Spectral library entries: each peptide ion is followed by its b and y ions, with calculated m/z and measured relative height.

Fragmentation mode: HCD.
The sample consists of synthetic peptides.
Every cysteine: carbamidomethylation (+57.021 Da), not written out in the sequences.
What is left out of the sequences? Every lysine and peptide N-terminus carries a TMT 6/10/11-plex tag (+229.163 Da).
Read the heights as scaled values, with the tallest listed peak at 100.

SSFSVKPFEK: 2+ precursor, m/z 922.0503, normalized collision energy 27
317.202 (int. 12) (b1)
376.276 (int. 47) (y1)
404.234 (int. 13) (b2)
505.318 (int. 9) (y2)
547.834 (int. 10) (b6(2+))
551.303 (int. 17) (b3)
553.852 (int. 10) (y5(2+))
603.387 (int. 7) (y6(2+))
638.335 (int. 12) (b4)
646.903 (int. 13) (y7(2+))
720.437 (int. 9) (y8(2+))
734.416 (int. 17) (b9(2+))
737.403 (int. 25) (b5)
749.440 (int. 100) (y4)
763.953 (int. 17) (y9(2+))
1094.661 (int. 66) (b6)
1106.697 (int. 23) (y5)
1205.766 (int. 4) (y6)
1292.798 (int. 11) (y7)
1467.825 (int. 17) (b9)

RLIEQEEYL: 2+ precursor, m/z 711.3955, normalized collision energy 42
132.102 (int. 20) (y1)
295.165 (int. 30) (y2)
371.245 (int. 65) (b4(2+))
386.271 (int. 31) (b1)
435.274 (int. 70) (b5(2+))
499.795 (int. 100) (b6(2+))
564.317 (int. 62) (b7(2+))
612.439 (int. 9) (b3)
645.848 (int. 4) (b8(2+))
741.482 (int. 37) (b4)
869.541 (int. 15) (b5)
998.583 (int. 25) (b6)
1127.626 (int. 19) (b7)

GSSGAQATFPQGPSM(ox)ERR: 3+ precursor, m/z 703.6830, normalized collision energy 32
166.114 (int. 70) (y2(2+))
175.119 (int. 80) (y1)
287.192 (int. 20) (b1)
331.220 (int. 100) (y2)
374.224 (int. 10) (b2)
424.706 (int. 20) (y7(2+))
461.256 (int. 10) (b3)
518.277 (int. 30) (b4)
537.261 (int. 80) (y9(2+))
589.314 (int. 70) (b5)
610.796 (int. 10) (y10(2+))
661.320 (int. 10) (y11(2+))
694.330 (int. 20) (y5)
717.373 (int. 80) (b6)
788.410 (int. 70) (b7)
868.413 (int. 10) (y16(2+))
889.458 (int. 100) (b8)
967.965 (int. 30) (b17(2+))
976.463 (int. 60) (y8)
1036.526 (int. 100) (b9)
1073.516 (int. 10) (y9)
1261.637 (int. 10) (b11)

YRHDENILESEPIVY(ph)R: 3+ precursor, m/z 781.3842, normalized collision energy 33
175.119 (int. 24) (y1)
343.700 (int. 3) (b3(2+))
364.181 (int. 17) (y5(2+))
401.214 (int. 49) (b4(2+))
418.149 (int. 10) (y2)
465.735 (int. 14) (b5(2+))
517.217 (int. 15) (y3)
522.757 (int. 48) (b6(2+))
549.335 (int. 4) (b2)
579.299 (int. 52) (b7(2+))
630.301 (int. 6) (y4)
635.841 (int. 43) (b8(2+))
700.362 (int. 56) (b9(2+))
727.354 (int. 100) (y5)
743.878 (int. 17) (b10(2+))
801.421 (int. 5) (b4)
808.399 (int. 47) (b11(2+))
856.926 (int. 6) (b12(2+))
913.468 (int. 6) (b13(2+))
943.428 (int. 33) (y7)
963.002 (int. 3) (b14(2+))
1044.506 (int. 8) (b6)
1072.471 (int. 14) (y8)
1157.590 (int. 3) (b7)
1185.555 (int. 16) (y9)
1399.717 (int. 3) (b9)

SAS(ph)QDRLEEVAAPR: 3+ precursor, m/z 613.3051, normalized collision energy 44
175.119 (int. 100) (y1)
272.172 (int. 35) (y2)
317.202 (int. 29) (b1)
343.209 (int. 17) (y3)
388.239 (int. 22) (b2)
414.246 (int. 36) (y4)
513.314 (int. 37) (y5)
520.796 (int. 23) (y9(2+))
578.309 (int. 4) (y10(2+))
642.357 (int. 31) (y6)
771.400 (int. 30) (y7)
884.484 (int. 21) (y8)
1283.670 (int. 4) (y11)

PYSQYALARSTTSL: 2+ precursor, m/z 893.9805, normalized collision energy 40
132.102 (int. 8) (y1)
219.134 (int. 19) (y2)
327.223 (int. 4) (b1)
490.286 (int. 42) (b2)
541.796 (int. 8) (y10(2+))
577.318 (int. 38) (b3)
640.353 (int. 15) (b9(2+))
664.362 (int. 9) (y6)
705.377 (int. 97) (b4)
734.393 (int. 6) (b11(2+))
735.400 (int. 17) (y7)
828.433 (int. 5) (b13(2+))
848.484 (int. 7) (y8)
868.440 (int. 63) (b5)
919.521 (int. 15) (y9)
939.477 (int. 100) (b6)
1052.561 (int. 31) (b7)
1082.584 (int. 19) (y10)
1123.599 (int. 11) (b8)
1210.643 (int. 13) (y11)
1297.675 (int. 21) (y12)
1460.738 (int. 10) (y13)

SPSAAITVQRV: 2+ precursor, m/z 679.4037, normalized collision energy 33
274.187 (int. 3) (y2)
317.202 (int. 100) (b1)
402.246 (int. 3) (y3)
501.287 (int. 5) (b3)
521.306 (int. 5) (y10(2+))
572.324 (int. 7) (b4)
602.362 (int. 7) (y5)
620.864 (int. 34) (b10(2+))
643.361 (int. 18) (b5)
715.446 (int. 4) (y6)
756.445 (int. 15) (b6)
786.483 (int. 5) (y7)
857.493 (int. 12) (b7)
944.552 (int. 3) (y9)
956.561 (int. 5) (b8)
1041.605 (int. 44) (y10)
1084.620 (int. 2) (b9)

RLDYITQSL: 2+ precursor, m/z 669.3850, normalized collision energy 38
132.102 (int. 46) (y1)
219.134 (int. 48) (y2)
347.193 (int. 7) (y3)
386.271 (int. 17) (b1)
389.226 (int. 76) (b4(2+))
445.768 (int. 54) (b5(2+))
496.292 (int. 61) (b6(2+))
560.322 (int. 96) (b7(2+))
561.324 (int. 15) (y5)
603.838 (int. 100) (b8(2+))
614.382 (int. 93) (b3)
777.446 (int. 54) (b4)
890.530 (int. 28) (b5)
991.577 (int. 24) (b6)
1119.636 (int. 15) (b7)

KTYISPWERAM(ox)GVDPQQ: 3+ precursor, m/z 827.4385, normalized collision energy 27
147.076 (int. 40) (y1)
275.135 (int. 5) (y2)
344.742 (int. 2) (b2(2+))
372.188 (int. 90) (y3)
426.273 (int. 12) (b3(2+))
482.815 (int. 24) (b4(2+))
487.215 (int. 21) (y4)
526.331 (int. 33) (b5(2+))
587.428 (int. 2) (b1)
715.330 (int. 5) (y12(2+))
732.419 (int. 7) (b8(2+))
810.469 (int. 7) (b9(2+))
845.988 (int. 5) (b10(2+))
919.505 (int. 7) (b11(2+))
964.623 (int. 2) (b4)
997.550 (int. 24) (b13(2+))
1051.655 (int. 5) (b5)
1055.064 (int. 100) (b14(2+))
1103.590 (int. 5) (b15(2+))
1167.620 (int. 26) (b16(2+))
1429.653 (int. 2) (y12)